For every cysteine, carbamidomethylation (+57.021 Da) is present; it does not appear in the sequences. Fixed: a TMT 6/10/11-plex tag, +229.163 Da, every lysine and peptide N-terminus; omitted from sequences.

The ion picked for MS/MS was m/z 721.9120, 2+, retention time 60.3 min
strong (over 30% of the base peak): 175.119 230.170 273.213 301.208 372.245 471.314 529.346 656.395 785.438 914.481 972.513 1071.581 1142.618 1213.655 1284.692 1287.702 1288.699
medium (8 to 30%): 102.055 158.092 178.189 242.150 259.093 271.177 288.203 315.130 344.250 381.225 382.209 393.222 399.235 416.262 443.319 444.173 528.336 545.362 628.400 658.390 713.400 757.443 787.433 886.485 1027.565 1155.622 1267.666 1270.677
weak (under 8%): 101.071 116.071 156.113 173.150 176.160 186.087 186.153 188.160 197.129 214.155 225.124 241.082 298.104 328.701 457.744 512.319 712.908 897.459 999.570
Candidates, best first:
* AAVGQEEIQLR | firm
Modifications: only the fixed ones
Monoisotopic mass: 1441.8092 Da
Share of listed intensity explained: 74%
Bond coverage: 10 of 10
Protein: Spectrin alpha chain, erythrocytic 1 (SPTA1, P02549)
Location: 1783-1793
Measured neutral mass: 1441.809 Da
Residues whose order the peaks leave open: none
What each peak is:
Imm-Q 101.071
Imm-E 102.055
y1-NH3 158.092
y1 175.119
GQ internal 186.087
IQ-CO internal 214.155
whole tag 230.170
EE-H2O internal 241.082
IQ internal 242.150
EE internal 259.093
y2-NH3 271.177
a1 273.213
y2 288.203
b1 301.208
GQE internal 315.130
a2 344.250
b2 372.245
y3-NH3 399.235
y3 416.262
a3 443.319
GQEE internal 444.173
b3 471.314
y4-NH3 512.319
b4 528.336
y4 529.346
a5 628.400
b5 656.395
y5 658.390
p-H2O++ 712.908
p-NH3++ 713.400
a6 757.443
b6 785.438
y6 787.433
a7 886.485
b7-NH3 897.459
b7 914.481
y8 972.513
a8 999.570
b8 1027.565
y9 1071.581
y10 1142.618
b9 1155.622

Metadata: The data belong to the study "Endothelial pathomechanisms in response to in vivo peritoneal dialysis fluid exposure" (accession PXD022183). This one is from Homo sapiens. Protease used: trypsin. The fragmentation method was HCD, and the measurements were made on Q Exactive.